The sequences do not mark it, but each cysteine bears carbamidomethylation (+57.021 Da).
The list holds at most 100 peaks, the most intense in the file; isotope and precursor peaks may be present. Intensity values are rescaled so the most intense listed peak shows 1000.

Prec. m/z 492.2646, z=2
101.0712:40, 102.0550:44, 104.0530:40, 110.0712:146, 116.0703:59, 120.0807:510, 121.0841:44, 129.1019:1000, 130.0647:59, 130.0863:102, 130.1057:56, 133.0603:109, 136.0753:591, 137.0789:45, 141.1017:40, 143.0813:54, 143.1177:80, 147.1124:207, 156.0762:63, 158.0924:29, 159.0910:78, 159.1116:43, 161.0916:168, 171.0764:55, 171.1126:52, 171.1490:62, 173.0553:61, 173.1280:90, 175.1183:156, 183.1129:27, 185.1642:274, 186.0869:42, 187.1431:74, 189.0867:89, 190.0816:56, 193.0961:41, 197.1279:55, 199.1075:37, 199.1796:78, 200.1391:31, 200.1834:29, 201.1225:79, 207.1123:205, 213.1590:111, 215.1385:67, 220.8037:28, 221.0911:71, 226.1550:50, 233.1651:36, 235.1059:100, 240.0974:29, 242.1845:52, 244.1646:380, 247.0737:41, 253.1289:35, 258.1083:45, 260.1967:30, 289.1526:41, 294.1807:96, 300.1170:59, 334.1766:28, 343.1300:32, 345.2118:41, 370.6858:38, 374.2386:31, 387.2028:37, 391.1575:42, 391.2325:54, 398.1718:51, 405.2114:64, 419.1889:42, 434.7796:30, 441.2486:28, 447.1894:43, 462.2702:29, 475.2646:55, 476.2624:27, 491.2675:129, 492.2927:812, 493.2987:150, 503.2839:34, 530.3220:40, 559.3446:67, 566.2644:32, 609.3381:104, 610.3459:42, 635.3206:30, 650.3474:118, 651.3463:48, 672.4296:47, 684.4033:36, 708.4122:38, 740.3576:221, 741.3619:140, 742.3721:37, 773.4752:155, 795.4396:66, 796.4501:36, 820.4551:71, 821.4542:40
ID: TSSVFAFPK
Probability: 99%
Formula: C47H70N10O13; Cleavages seen: 7 of 8; Precursor neutral mass: 982.515 Da; Order not shown by the fragments: T1-S2
Peak identities: 120.0807 = immonium F, 121.0841 = immonium F M+1, 129.1019 = y(1)-H2O, 130.0863 = y(1)-NH3, 130.1057 = y(1)-H2O M+1, 147.1124 = y(1), 161.0916 = a(2), 171.0764 = b(2)-H2O, 189.0867 = b(2), 226.1550 = y(2)-H2O, 244.1646 = y(2), 258.1083 = b(3)-H2O, 334.1766 = internal SVF, 391.2325 = y(3), 405.2114 = internal SVFA, 462.2702 = y(4), 609.3381 = y(5), 610.3459 = y(5) M+1, 708.4122 = y(6), 740.3576 = b(7), 741.3619 = b(7) M+1, 742.3721 = b(7) M+2, 795.4396 = y(7), 796.4501 = y(7) M+1

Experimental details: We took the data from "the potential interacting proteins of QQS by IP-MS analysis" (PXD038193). Organism of origin: Arabidopsis thaliana. Recorded for this sample: material: anthers; time: flower stage 12-15; genotype: QQS overexpression (35S:QQS-Flag); extract: anti-FLAG immunoprecipitation. Digest: trypsin. Mass spectrometer: LTQ. Fragmentation method: HCD.